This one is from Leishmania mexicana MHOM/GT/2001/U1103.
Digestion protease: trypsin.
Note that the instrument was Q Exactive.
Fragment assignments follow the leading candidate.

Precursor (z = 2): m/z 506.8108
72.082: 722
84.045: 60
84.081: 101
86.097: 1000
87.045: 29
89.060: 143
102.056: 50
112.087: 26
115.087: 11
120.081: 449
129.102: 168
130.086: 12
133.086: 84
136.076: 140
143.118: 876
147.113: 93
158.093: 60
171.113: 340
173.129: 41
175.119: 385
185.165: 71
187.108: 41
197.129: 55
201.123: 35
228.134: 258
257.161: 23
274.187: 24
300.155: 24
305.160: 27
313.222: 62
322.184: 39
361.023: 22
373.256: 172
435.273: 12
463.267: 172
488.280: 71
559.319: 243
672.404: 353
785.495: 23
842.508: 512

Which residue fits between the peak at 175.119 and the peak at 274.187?
The spacing of 99.068 matches valine (V), whose residue mass is 99.068.

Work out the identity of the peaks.
175.119: y1 +R
274.187: y2 +V
373.256: y3 +V
488.280: y4 +D
559.319: y5 +A
672.404: y6 +L
785.495: y7 +L
842.508: y8 +G
171.113: b2 +AV
228.134: b3 +G
158.093: y1-NH3
257.161: y2-NH3
143.118: a2
300.155: int. LAD
72.082: imm. V
86.097: imm. L/I
112.087: imm. R-NH3

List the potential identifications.
- AVGLLADVVR	99%

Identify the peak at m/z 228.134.
m/z 228.134 = b3; the first 3 residues (AVG), charge 1+.